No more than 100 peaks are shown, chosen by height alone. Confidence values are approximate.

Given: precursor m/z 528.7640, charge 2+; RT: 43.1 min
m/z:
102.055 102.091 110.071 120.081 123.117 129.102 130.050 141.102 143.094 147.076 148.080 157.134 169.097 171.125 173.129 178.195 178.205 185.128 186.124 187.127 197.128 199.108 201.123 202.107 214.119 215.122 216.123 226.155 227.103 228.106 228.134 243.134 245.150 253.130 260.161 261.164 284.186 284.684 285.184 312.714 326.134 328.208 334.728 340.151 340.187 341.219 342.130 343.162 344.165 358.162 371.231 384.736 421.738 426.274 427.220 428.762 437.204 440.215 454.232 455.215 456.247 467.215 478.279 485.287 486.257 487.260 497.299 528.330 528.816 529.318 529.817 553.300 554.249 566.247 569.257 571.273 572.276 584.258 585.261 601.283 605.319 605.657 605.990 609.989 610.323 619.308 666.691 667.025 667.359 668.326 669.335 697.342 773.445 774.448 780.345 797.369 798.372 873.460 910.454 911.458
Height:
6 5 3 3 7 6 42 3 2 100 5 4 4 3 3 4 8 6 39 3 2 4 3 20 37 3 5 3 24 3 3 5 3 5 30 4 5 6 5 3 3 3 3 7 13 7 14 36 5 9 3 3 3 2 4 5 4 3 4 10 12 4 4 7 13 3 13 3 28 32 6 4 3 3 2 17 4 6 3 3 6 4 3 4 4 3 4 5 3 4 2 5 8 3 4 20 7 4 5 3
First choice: NVEIDPEIQ
Estimated probability: 99%
Modifications: none
Chemical formula: C45H73N11O18
Precursor mass error: -0.1 ppm
Share of listed intensity explained: 61%
Bond coverage: 7 of 8
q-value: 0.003
Precursor neutral mass: 1055.513 Da
Order not fixed by the main ion series: N1-V2
Peak assignments:
147.076: y1
260.161: y2
486.257: y4
601.283: y5
214.119: b2
343.162: b3
456.247: b4
571.273: b5
668.326: b6
797.369: b7
910.454: b8
130.050: y1-NH3
243.134: y2-NH3
584.258: y5-NH3
697.342: y6-NH3
326.134: b3-NH3
554.249: b5-NH3
780.345: b7-NH3
186.124: a2
199.108: PE-CO internal
227.103: PE internal
340.151: EID-H2O internal
340.187: PEI internal
342.130: DPE internal
358.162: EID internal
455.215: EIDP internal
102.055: immonium E
148.080: y1 iso1
187.127: a2 iso1
215.122: b2 iso1
228.106: PE internal iso1
261.164: y2 iso1
344.165: b3 iso1
487.260: y4 iso1
572.276: b5 iso1
585.261: y5-NH3 iso1
669.335: b6 iso1
798.372: b7 iso1
911.458: b8 iso1

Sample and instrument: The origin of the sample is Physcomitrium patens. Peptidomic mass spectrometry of the moss Physcomitrella patens was used to validate translation of small open reading frames predicted in long non-coding RNAs. No digest: the peptides were measured without adding a protease. Acquisition: HCD on Q Exactive HF.